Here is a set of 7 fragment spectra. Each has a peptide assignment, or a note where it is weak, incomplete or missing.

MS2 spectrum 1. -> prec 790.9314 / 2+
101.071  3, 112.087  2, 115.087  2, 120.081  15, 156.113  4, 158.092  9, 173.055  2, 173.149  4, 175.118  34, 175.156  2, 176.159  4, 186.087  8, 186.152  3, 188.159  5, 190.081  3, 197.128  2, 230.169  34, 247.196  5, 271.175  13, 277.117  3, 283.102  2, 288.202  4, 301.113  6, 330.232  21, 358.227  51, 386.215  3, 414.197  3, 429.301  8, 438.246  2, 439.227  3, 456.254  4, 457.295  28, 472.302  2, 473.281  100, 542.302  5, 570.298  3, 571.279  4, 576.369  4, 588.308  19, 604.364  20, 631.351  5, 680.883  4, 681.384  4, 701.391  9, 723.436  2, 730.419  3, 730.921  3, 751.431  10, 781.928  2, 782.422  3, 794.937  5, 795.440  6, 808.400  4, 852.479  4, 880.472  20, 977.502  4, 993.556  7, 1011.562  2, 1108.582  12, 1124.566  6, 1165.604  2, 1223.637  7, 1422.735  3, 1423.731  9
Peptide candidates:
1. (+229.16)-QVFFELN(+0.98)GQLR (prob. 0.99)
Marked peaks:
mz,ion
101.071,imm. Q
112.087,imm. R-NH3
120.081,imm. F
158.092,y(1)-NH3
173.055,internal N(+0.98)G
175.118,y(1)
186.087,internal GQ
230.169,tag ion
271.175,y(2)-NH3
277.117,internal FE
288.202,y(2)
301.113,internal N(+0.98)GQ
330.232,a(1)
358.227,b(1)
414.197,internal LN(+0.98)GQ
429.301,a(2)
456.254,y(4)-NH3
457.295,b(2)
473.281,y(4)
571.279,y(5)-NH3
576.369,a(3)
588.308,y(5)
604.364,b(3)
701.391,y(6)
723.436,a(4)
751.431,b(4)
781.928,parent-H2O++
782.422,parent-NH3++
852.479,a(5)
880.472,b(5)
977.502,y(8)
993.556,b(6)
1108.582,b(7)
1124.566,y(9)
1165.604,b(8)
1223.637,y(10)

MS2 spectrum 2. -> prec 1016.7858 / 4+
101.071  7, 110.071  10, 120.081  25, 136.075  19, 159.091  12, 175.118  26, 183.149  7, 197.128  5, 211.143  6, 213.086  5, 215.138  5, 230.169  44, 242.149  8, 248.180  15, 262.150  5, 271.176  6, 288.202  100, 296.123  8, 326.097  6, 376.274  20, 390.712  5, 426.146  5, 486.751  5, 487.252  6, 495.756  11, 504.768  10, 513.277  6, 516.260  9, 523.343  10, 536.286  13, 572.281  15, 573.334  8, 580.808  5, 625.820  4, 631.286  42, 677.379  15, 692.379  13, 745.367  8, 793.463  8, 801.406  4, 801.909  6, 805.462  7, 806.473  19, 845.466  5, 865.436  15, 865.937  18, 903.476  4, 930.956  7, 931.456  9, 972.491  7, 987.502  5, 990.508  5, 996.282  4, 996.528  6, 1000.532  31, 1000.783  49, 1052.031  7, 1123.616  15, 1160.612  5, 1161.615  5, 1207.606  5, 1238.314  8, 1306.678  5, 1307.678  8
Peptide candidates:
1. (+229.16)-NGDDLRQDMLTLQMIQLM(+15.99)DVLWK(+229.16)QEGLDLR via the M+2 peak (prob. 0.85)
Marked peaks:
mz,ion
101.071,imm. Q
159.091,imm. W
175.118,y(1)
230.169,tag ion
271.176,y(2)-NH3
288.202,y(2)
513.277,internal DLRQ
516.260,b(3)
572.281,b(8)++
573.334,y(5)
631.286,b(4)
793.463,y(11)++
801.406,b(12)++
801.909,b(12)++ M+1
865.436,b(13)++
865.937,b(13)++ M+1
930.956,b(14)++
931.456,b(14)++ M+1
987.502,b(15)++

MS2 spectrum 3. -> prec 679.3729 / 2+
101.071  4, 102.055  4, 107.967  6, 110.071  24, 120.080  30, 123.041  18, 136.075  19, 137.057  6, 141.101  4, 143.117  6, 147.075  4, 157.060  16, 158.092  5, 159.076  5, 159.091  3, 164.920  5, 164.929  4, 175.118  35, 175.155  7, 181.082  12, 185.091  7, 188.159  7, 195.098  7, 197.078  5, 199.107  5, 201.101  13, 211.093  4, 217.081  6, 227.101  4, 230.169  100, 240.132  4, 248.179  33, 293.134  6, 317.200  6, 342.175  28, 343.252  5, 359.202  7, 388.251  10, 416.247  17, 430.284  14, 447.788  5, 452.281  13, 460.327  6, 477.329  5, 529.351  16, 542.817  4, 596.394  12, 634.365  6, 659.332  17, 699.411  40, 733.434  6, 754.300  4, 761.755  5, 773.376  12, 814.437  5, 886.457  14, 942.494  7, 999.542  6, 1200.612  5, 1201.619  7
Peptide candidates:
1. (+229.16)-WQN(+0.98)NLLPSR (prob. 0.99)
Marked peaks:
mz,ion
101.071,imm. Q
158.092,y(1)-NH3
159.091,imm. W
175.118,y(1)
230.169,tag ion
342.175,y(3)-NH3
359.202,y(3)
388.251,a(1)
416.247,b(1)
659.332,b(3)
699.411,y(6)
773.376,b(4)
814.437,y(7)
886.457,b(5)
942.494,y(8)
999.542,b(6)

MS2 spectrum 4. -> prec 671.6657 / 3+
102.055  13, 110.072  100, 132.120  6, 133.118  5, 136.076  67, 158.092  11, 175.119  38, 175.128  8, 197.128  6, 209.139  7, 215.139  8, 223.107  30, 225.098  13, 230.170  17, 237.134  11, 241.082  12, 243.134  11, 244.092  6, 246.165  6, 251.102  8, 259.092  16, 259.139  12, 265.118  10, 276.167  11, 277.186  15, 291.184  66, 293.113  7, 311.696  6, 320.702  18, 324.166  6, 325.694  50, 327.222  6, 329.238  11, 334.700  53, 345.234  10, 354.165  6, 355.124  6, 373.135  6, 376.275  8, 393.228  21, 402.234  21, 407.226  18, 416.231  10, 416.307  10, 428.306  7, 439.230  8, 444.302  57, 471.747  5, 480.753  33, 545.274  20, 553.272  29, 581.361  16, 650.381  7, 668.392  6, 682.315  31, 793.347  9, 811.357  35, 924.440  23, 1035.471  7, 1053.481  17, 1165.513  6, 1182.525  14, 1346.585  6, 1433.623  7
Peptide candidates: unknown

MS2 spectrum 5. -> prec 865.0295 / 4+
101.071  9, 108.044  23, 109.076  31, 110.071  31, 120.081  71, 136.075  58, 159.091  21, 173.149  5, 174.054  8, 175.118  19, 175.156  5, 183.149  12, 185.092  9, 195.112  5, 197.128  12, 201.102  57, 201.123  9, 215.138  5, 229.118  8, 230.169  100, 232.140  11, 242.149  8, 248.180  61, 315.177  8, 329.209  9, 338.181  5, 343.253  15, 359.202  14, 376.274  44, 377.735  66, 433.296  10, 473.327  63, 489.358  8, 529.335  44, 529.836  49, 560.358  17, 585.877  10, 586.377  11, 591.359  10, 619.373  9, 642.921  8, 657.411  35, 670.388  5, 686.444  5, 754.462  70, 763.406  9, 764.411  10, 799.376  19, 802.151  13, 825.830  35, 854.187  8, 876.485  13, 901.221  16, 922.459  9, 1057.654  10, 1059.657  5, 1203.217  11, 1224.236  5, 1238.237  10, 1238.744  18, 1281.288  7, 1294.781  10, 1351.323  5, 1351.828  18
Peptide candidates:
1. (+229.16)-ILK(+229.16)EDILSFLEK(+229.16)Q(+0.98)TGAILPPSPK(+229.16) via the M+2 peak (prob. 0.55)
2. (+229.16)-ILK(+229.16)EDILSFLEK(+229.16)QTGAILPPSPK(+229.16) via the M+3 peak (prob. 0.35)
Deamidation and a 13C precursor both add about 1 Da.
Marked peaks (first sequence):
mz,ion
120.081,imm. F
185.092,internal PS
195.112,internal PP
201.123,internal LS
229.118,internal DI
230.169,tag ion
242.149,internal GAI
329.209,y(4)++
343.253,b(1)
376.274,y(1)
377.735,y(5)++
473.327,y(2)
529.335,b(5)++
529.836,b(5)++ M+1
560.358,y(3)
585.877,b(6)++
586.377,b(6)++ M+1
657.411,y(4)
754.462,y(5)
802.151,b(15)+++
825.830,b(16)+++
901.221,b(18)+++
1057.654,b(5)
1238.237,b(16)++
1238.744,b(16)++ M+1
1294.781,b(17)++
1351.323,b(18)++
1351.828,b(18)++ M+1

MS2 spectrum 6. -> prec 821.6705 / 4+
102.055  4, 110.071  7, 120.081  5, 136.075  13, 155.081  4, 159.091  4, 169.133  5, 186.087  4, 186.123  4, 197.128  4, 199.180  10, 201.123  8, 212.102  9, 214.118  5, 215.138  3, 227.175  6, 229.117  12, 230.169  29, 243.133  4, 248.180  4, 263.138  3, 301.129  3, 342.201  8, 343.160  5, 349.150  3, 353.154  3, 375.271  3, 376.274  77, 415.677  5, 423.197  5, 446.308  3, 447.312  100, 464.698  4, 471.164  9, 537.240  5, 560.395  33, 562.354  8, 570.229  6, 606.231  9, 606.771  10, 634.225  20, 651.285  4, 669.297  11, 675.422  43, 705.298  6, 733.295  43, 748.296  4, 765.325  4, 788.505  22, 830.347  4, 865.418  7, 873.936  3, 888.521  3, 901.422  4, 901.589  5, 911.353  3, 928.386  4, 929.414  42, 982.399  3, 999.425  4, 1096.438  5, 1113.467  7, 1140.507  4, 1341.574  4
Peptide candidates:
1. M(+15.99)ADHYVPVPGGPNNNNYANVELILDIAK(+229.16) (prob. 0.85)
2. MADH(+15.99)YVPVPGGPNNNNYANVELILDIAK(+229.16) (prob. 0.05)
The site of the modification is ambiguous.
Marked peaks (first sequence):
mz,ion
102.055,imm. E
110.071,imm. H
136.075,imm. Y
155.081,b(2)-CH4SO
169.133,internal VP-CO
186.087,internal AN
186.123,internal NV-CO
197.128,internal VP
199.180,internal LI-CO
201.123,internal VE-CO
212.102,internal PN
214.118,internal NV
215.138,internal EL-CO
227.175,internal LI
229.117,internal VE
230.169,tag ion
243.133,internal EL
263.138,internal YV
301.129,internal HY
342.201,internal VEL
343.160,internal NVE
349.150,internal NYA
376.274,y(1)
415.677,b(7)++
423.197,internal PGGPN
447.312,y(2)
471.164,b(4)
537.240,internal PGGPNN
560.395,y(3)
570.229,b(5)-CH4SO
606.231,a(5)
634.225,b(5)
669.297,b(6)-CH4SO
675.422,y(4)
705.298,a(6)
733.295,b(6)
788.505,y(5)
830.347,b(7)
865.418,b(8)-CH4SO
901.422,a(8)
901.589,y(6)
929.414,b(8)
1140.507,b(11)

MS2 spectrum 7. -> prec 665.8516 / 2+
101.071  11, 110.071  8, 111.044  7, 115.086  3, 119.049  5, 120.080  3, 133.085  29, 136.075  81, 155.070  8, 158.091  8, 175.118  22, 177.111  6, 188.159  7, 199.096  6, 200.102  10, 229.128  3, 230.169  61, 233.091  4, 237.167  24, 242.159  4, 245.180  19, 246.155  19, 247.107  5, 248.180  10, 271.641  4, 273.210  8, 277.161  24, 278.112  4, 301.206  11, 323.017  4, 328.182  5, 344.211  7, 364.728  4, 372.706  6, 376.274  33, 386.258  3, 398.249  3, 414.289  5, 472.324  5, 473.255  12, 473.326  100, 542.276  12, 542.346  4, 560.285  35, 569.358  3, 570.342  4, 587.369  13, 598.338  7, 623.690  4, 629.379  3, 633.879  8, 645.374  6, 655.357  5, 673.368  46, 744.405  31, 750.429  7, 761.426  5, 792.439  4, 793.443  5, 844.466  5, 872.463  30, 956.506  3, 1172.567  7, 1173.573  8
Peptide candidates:
1. (+229.16)-ALQSYYEAR via the M+1 peak (prob. 0.85)
Marked peaks:
mz,ion
101.071,imm. Q
136.075,imm. Y
158.091,y(1)-NH3
175.118,y(1)
229.128,y(2)-NH3
230.169,tag ion
246.155,y(2)
273.210,a(1)
301.206,b(1)
414.289,b(2)
542.346,b(3)
629.379,b(4)
792.439,b(5)
793.443,b(5) M+1

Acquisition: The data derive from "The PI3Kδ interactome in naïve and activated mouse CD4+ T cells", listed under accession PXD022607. The biological source of the sample is Mus musculus. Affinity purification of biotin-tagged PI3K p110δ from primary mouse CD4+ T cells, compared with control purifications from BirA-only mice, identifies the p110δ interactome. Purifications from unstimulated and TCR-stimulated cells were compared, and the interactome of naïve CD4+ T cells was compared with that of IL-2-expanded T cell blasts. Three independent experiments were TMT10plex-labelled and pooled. Experimental condition: material: CD4+ T cell blasts; extract: streptavidin affinity purification; mixed: p110δ-AviTag vs control pull-down, unstimulated vs TCR-stimulated. Proteins were proteolysed with trypsin. Data were collected with HCD fragmentation on Q Exactive Plus.